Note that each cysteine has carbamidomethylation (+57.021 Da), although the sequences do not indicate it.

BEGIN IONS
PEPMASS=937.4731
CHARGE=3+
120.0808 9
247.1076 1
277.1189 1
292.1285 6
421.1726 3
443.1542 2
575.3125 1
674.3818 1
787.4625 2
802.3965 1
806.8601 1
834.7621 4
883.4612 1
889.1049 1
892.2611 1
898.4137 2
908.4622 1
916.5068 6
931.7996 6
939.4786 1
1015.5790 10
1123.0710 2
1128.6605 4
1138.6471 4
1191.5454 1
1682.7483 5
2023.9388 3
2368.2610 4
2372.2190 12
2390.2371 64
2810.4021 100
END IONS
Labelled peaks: 575.31 y(5)+, 674.38 y(6)+, 787.46 y(7)+, 916.51 y(8)+, 1015.58 y(9)+, 1128.66 y(10)+, 2390.24 y(22)+, 908.46 y(25)+++, 292.13 b(3)+, 421.17 b(4)+, 1682.75 b(16)+, 898.41 b(17)++, 2023.94 b(19)+, 2372.22 y(22)-H2O+, 931.80 precursor-NH3+++, 2810.40 precursor+, 277.12 FE internal, 120.08 imm F
Match: SGFEPASLKEEVGEEAIVELVENGKK with a sodium ion in place of a proton (+21.982 Da) (unlocalised)
How sure: tentative, 40%
Next best: another sequence or form, tentative, 60%

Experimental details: The biological source of the sample is Homo sapiens. Sample conditions: strain: Jurkat T cells with Raji B cells; material: cell lysate; extract: Strep-Tactin affinity purification of PD-1 complexes. Protein digestion was performed with trypsin. The spectra were recorded on Orbitrap Fusion Lumos. Fragment m/z values are singly charged equivalents where a charge could be assigned, and as recorded otherwise.